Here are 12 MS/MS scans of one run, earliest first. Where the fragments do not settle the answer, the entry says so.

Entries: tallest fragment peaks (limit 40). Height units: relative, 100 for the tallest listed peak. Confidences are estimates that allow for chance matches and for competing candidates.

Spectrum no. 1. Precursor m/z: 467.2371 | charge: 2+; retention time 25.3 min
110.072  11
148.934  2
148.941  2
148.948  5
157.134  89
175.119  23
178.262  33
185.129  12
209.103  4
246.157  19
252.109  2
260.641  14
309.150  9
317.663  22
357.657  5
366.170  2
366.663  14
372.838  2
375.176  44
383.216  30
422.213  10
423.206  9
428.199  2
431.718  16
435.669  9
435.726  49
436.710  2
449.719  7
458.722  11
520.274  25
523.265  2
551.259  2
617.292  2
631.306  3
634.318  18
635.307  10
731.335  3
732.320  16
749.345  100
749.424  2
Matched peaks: 175.119 y1 +R | 246.157 y2 +A | 383.216 y3 +H | 520.274 y4 +H | 260.641 y4²⁺ | 634.318 y5 +N | 317.663 y5²⁺ | 749.345 y6 +D | 375.176 y6²⁺ | 431.718 y7²⁺ +I | 185.129 b2 +AI | 551.259 b5 +DNH | 617.292 y5-NH3 | 309.150 y5-NH3²⁺ | 731.335 y6-H2O | 732.320 y6-NH3 | 366.170 y6-H2O²⁺ | 366.663 y6-NH3²⁺ | 423.206 y7-NH3²⁺ | 157.134 a2 | 523.265 a5 | 458.722 parent-NH3²⁺ | 209.103 HA internal | 252.109 NH internal | 110.072 H immonium
Shortlist:
#1 AIDNHHAR (99%)
Error: +2.1 ppm | Bonds covered: 7 of 7 | From protein: Myo-inositol catabolism protein (iolE, Q2KAJ0) | Measured neutral mass: 932.460 Da

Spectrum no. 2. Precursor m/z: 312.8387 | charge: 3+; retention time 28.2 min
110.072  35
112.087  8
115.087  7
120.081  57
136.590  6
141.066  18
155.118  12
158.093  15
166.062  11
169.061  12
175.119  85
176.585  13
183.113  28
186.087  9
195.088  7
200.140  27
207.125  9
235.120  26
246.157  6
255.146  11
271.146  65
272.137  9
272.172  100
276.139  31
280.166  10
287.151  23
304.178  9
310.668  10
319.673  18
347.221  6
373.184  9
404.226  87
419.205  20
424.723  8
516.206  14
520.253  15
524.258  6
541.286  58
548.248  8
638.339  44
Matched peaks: 175.119 y1 +R | 246.157 y2 +A | 404.226 y4 +GT | 541.286 y5 +H | 271.146 y5²⁺ | 638.339 y6 +P | 319.673 y6²⁺ | 186.087 b2 +AN | 524.258 y5-NH3 | 310.668 y6-H2O²⁺ | 424.723 y8-NH3²⁺ | 169.061 b2-NH3 | 373.184 b8-NH3²⁺ | 158.093 a2 | 195.088 HG internal | 207.125 PH-CO internal | 235.120 PH internal | 110.072 H immonium | 112.087 R-NH3 immonium
Shortlist:
#1 ANLPHGTAR (99%)
Error: +0.6 ppm | Bonds covered: 6 of 8 | From protein: Arginine biosynthesis bifunctional protein ArgJ (argJ, Q2K3R9) | Measured neutral mass: 935.494 Da

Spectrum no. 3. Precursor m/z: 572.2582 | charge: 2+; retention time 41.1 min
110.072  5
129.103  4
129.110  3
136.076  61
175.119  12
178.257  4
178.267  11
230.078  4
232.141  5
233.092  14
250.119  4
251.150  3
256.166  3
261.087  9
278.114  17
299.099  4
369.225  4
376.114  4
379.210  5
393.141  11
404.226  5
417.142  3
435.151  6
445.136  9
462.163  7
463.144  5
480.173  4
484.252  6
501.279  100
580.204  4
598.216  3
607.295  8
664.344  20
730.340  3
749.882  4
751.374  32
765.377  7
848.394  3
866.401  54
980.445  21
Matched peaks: 175.119 y1 +R | 404.226 y4 +GTA | 501.279 y5 +P | 664.344 y6 +Y | 751.374 y7 +S | 866.401 y8 +D | 980.445 y9 +N | 278.114 b2 +YN | 393.141 b3 +D | 480.173 b4 +S | 484.252 y5-NH3 | 848.394 y8-H2O | 261.087 b2-NH3 | 376.114 b3-NH3 | 462.163 b4-H2O | 463.144 b4-NH3 | 250.119 a2 | 230.078 ND internal | 136.076 Y immonium
Shortlist:
#1 YNDSYPGTAR (99%)
Error: +2.3 ppm | Bonds covered: 7 of 9 | From protein: Hypothetical conserved protein (RHE_CH01995, Q2K8Q6) | Measured neutral mass: 1142.502 Da

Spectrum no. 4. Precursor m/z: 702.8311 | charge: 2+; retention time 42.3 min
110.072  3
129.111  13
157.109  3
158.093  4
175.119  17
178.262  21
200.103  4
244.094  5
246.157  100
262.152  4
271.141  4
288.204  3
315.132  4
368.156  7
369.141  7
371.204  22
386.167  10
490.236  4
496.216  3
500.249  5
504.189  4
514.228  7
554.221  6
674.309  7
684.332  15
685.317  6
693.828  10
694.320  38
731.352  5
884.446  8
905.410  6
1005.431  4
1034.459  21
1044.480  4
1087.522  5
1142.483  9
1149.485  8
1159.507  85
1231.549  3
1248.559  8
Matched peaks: 175.119 y1 +R | 246.157 y2 +A | 731.352 y6 | 905.410 y8 +SS | 1034.459 y9 +E | 1149.485 y10 +D | 1248.559 y11 +V | 371.204 b3 +RVD | 500.249 b4 +E | 674.309 b6 +SS | 884.446 b8 +PI | 1044.480 b9 +C[Carbamidomethyl] | 1159.507 b10 +D | 157.109 y1-H2O | 158.093 y1-NH3 | 504.189 y4-NH3 | 514.228 b9-NH3²⁺ | 1142.483 b10-NH3 | 693.828 parent-H2O²⁺ | 694.320 parent-NH3²⁺
Shortlist:
#1 RVDESSPIC[Carbamidomethyl]DAR (99%)
Error: +0.9 ppm | Bonds covered: 9 of 11 | From protein: Pilus assembly secretion ATP-binding protein (cpaF, Q2KDQ4) | Measured neutral mass: 1403.648 Da

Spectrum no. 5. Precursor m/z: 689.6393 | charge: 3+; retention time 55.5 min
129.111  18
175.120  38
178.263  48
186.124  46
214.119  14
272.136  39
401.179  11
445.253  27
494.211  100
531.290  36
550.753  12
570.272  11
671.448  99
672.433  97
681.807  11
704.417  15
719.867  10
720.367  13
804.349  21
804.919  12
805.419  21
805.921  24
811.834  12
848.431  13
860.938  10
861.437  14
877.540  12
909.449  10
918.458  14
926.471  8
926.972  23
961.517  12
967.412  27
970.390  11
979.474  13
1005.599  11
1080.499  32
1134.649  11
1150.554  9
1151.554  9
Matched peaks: 175.120 y1 +R | 445.253 y4 +GNV | 804.349 y7 +DED | 967.412 y8 +Y | 1080.499 y9 +I | 272.136 b4²⁺ | 401.179 b6²⁺ +EE | 494.211 b8²⁺ +AD | 550.753 b9²⁺ +I | 811.834 b13²⁺ | 970.390 b8-NH3
Shortlist:
#1 RRDDEEADIYDEDGNVR (90%)
Error: +1.1 ppm | Bonds covered: 7 of 16 | From protein: Magnesium transporter MgtE (RHE_CH02218, Q2K837) | Measured neutral mass: 2065.896 Da

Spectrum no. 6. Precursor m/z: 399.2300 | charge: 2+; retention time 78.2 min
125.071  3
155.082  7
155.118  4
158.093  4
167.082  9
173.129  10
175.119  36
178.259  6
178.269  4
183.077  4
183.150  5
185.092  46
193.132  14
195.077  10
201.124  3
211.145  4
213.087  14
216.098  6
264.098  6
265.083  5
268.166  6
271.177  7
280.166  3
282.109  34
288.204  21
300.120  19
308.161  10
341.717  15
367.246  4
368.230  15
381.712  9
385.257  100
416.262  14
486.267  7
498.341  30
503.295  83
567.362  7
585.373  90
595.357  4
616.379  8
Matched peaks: 175.119 y1 +R | 288.204 y2 +I | 385.257 y3 +P | 498.341 y4 +L | 585.373 y5 +S | 341.717 y6²⁺ +P | 213.087 b2 +DP | 300.120 b3 +S | 158.093 y1-NH3 | 271.177 y2-NH3 | 367.246 y3-H2O | 368.230 y3-NH3 | 567.362 y5-H2O | 195.077 b2-H2O | 282.109 b3-H2O | 185.092 a2 | 173.129 SL-CO internal | 183.150 LP-CO internal | 201.124 SL internal | 211.145 LP internal
Shortlist:
#1 DPSLPIR (50%)
#2 DPSLPLR (50%)
The sequence fits with Ile and with Leu.
Measured neutral mass: 796.445 Da

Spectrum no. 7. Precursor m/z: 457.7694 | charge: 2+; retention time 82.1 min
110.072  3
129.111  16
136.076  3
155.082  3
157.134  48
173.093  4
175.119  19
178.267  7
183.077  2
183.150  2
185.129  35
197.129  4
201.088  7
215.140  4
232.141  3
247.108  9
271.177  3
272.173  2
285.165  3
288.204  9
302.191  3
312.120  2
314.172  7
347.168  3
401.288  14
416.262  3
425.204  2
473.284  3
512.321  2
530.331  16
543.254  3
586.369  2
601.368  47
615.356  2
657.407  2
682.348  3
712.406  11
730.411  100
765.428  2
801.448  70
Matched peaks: 175.119 y1 +R | 288.204 y2 +L | 401.288 y3 +L | 530.331 y4 +E | 601.368 y5 +A | 730.411 y6 +E | 801.448 y7 +A | 185.129 b2 +LA | 314.172 b3 +E | 271.177 y2-NH3 | 512.321 y4-H2O | 712.406 y6-H2O | 157.134 a2 | 173.093 AE-CO internal | 183.077 AE-H2O internal | 201.088 AE internal
Shortlist:
#1 LAEAELLR (99%)
Error: +1.1 ppm | Bonds covered: 7 of 7 | From protein: Protein HflC (hflC, Q2K6H1) | Measured neutral mass: 913.524 Da

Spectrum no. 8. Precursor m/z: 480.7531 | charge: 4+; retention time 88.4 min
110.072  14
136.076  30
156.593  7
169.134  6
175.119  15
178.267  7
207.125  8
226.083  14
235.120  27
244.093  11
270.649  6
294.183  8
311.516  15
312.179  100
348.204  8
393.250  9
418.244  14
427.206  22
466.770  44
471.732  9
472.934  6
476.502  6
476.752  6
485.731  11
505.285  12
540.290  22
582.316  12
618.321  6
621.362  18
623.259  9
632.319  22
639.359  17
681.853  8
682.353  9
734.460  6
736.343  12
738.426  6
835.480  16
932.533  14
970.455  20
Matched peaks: 175.119 y1 +R | 312.179 y2 +H | 156.593 y2²⁺ | 427.206 y3 +D | 540.290 y4 +L | 270.649 y4²⁺ | 639.359 y5 +V | 738.426 y6 +V | 835.480 y7 +P | 418.244 y7²⁺ | 932.533 y8 +P | 466.770 y8²⁺ | 311.516 y8³⁺ | 472.934 y12³⁺ | 505.285 y13³⁺ +P | 244.093 b2 +EN | 226.083 b2-H2O | 623.259 b5-H2O | 736.343 b6-H2O | 970.455 b8-H2O | 485.731 b8-H2O²⁺ | 632.319 b11-H2O²⁺ | 681.853 b12-H2O²⁺ | 476.502 parent-NH3⁴⁺ | 207.125 PH-CO internal | 235.120 PH internal | 294.183 PPV internal | 348.204 PHL internal | 393.250 PPVV internal | 582.316 PHLPH internal | 621.362 PPVVLD internal | 110.072 H immonium | 136.076 Y immonium | 476.752 parent-NH3⁴⁺ iso1 | 682.353 b12-H2O²⁺ iso1
Shortlist:
#1 ENYPHLPHPPVVLDHR (99%)
Error: +1.6 ppm | Bonds covered: 11 of 15 | From protein: Beta-D-galactosidase protein (lacZ2, Q2K3X6) | Measured neutral mass: 1918.983 Da

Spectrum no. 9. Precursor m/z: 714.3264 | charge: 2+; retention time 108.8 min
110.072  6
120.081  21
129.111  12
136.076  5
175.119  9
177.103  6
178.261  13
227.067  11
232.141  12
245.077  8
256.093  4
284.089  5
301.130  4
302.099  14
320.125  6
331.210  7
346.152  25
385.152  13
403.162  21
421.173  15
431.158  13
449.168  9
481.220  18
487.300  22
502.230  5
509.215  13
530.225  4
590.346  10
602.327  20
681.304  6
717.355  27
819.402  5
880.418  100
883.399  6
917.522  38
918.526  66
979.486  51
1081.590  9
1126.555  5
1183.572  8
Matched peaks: 175.119 y1 +R | 232.141 y2 +G | 331.210 y3 +V | 487.300 y5 +GV | 602.327 y6 +D | 717.355 y7 +D | 880.418 y8 +Y | 979.486 y9 +V | 1126.555 y10 +F | 1183.572 y11 +G | 245.077 b2 +ED | 302.099 b3 +G | 449.168 b4 +F | 227.067 b2-H2O | 284.089 b3-H2O | 431.158 b4-H2O | 530.225 b5-H2O | 421.173 a4 | 320.125 DGF internal | 120.081 F immonium | 136.076 Y immonium
Shortlist:
#1 EDGFVYDDGVVGR (99%)
Error: +1.2 ppm | Bonds covered: 10 of 12 | From protein: Sarcosine oxidase alpha subunit protein (soxAch, Q2K480) | Measured neutral mass: 1426.638 Da

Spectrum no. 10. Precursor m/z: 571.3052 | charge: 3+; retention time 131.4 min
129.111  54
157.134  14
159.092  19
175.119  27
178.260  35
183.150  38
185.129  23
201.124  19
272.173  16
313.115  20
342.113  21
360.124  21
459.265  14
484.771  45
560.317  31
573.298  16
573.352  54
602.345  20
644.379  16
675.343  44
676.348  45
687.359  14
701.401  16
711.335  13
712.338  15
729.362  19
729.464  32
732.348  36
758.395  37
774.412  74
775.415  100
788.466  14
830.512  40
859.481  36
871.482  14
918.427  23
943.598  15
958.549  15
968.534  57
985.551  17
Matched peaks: 175.119 y1 +R | 560.317 y5 | 675.343 y6 +D | 774.412 y7 +V | 313.115 b3-H2O | 711.335 b7-NH3
Shortlist:
#1 ESNLGLNPIVDGQSLR (90%)
Error: +2.2 ppm | Bonds covered: 4 of 15 | From protein: Ribosome-recycling factor (frr, Q2K8Y4) | Measured neutral mass: 1710.894 Da

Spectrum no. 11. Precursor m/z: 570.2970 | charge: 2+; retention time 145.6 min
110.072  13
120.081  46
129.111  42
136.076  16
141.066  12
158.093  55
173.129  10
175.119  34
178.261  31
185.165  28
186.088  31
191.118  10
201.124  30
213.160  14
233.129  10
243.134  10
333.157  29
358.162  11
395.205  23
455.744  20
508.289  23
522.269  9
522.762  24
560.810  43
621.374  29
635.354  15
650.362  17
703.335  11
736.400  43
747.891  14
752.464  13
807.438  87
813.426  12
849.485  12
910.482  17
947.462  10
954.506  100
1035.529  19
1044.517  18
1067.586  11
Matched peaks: 175.119 y1 +R | 395.205 y3 +GY | 508.289 y4 +L | 621.374 y5 +L | 736.400 y6 +D | 807.438 y7 +A | 954.506 y8 +F | 186.088 b2 +NA | 333.157 b3 +F | 947.462 b9-H2O | 158.093 a2 | 120.081 F immonium | 136.076 Y immonium
Shortlist:
#1 NAFADLLGYR (99%)
Error: +2.1 ppm | Bonds covered: 7 of 9 | From protein: Hypothetical conserved protein (RHE_CH04013, Q2K329) | Measured neutral mass: 1138.579 Da

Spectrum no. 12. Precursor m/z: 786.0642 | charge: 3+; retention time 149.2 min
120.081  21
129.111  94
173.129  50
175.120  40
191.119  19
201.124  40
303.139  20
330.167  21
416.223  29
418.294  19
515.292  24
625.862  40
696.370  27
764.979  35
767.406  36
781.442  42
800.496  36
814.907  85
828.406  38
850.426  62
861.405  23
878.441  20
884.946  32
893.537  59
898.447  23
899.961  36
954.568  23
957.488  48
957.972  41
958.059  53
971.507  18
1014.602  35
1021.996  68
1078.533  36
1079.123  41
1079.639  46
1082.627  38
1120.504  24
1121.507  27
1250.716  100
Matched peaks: 175.120 y1 +R | 878.441 y7 | 814.907 y14²⁺ | 850.426 y15²⁺ +A | 899.961 y16²⁺ +V | 1021.996 y18²⁺ +ED | 1078.533 y19²⁺ +I | 201.124 b2 +VT | 861.405 y7-NH3 | 173.129 a2 | 120.081 F immonium
Shortlist:
#1 VTIEDVAPPRDVADAFEEVQR (90%)
Error: +0.0 ppm | Bonds covered: 7 of 20 | From protein: Protein HflK (hflK, Q2K6H0) | Measured neutral mass: 2355.171 Da

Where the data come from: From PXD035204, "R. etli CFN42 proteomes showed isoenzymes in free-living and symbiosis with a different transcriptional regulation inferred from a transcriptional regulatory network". The sample was obtained from Rhizobium etli CFN 42. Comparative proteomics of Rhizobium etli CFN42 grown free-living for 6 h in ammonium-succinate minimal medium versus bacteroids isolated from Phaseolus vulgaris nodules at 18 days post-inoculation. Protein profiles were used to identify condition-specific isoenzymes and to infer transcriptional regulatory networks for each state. Recorded for this sample: strain: CFN42; material: free-living cells; setting: free-living culture; time: 6 h growth; medium: minimal medium with ammonium chloride and succinate. Protease used: trypsin. Spectra were acquired by HCD fragmentation; the instrument was LTQ.